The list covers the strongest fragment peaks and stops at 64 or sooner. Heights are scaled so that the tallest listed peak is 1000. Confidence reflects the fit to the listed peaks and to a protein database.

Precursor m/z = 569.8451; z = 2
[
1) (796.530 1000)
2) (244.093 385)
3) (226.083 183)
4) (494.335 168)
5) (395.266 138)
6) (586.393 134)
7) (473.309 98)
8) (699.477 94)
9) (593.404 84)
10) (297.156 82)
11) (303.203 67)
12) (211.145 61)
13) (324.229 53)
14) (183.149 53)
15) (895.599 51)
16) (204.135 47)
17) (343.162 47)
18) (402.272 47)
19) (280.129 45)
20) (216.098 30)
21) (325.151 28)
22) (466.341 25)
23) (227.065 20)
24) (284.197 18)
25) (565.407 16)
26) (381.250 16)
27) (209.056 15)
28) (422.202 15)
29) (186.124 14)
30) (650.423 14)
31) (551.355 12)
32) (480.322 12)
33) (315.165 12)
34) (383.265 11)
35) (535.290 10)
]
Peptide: ENVPLIAVVGK
Certainty: 99%
Modified residues: none
Molecular formula: C52H91N13O15
Error: -0.1 ppm
Bonds covered: 8 of 10
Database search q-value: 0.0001
Neutral mass: 1137.676 Da
Residues the ladder does not order: E1-N2, G10-K11
Ions assigned: 204.135: y2; 303.203: y3; 402.272: y4; 473.309: y5; 586.393: y6; 699.477: y7; 796.530: y8; 895.599: y9; 244.093: b2; 343.162: b3; 186.124: y2-H2O; 226.083: b2-H2O; 227.065: b2-NH3; 325.151: b3-H2O; 422.202: b4-H2O; 535.290: b5-H2O; 216.098: a2; 315.165: a3; 183.149: PL-CO internal; 211.145: PL internal; 284.197: IAV internal; 324.229: PLI internal; 383.265: IAVV internal; 395.266: PLIA internal; 494.335: PLIAV internal; 593.404: PLIAVV internal

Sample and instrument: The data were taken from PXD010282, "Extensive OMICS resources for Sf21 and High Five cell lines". Species in the dataset: Spodoptera frugiperda and Trichoplusia ni. Sample details: strain: High Five; material: cells; extract: tryptic peptides, high pH reversed-phase prefractionated; method: MaxQuant Andromeda peak list, HCD FTMS. Digestion of the proteins employed trypsin. Fragments with a clear isotope pattern were recalculated as singly charged ions.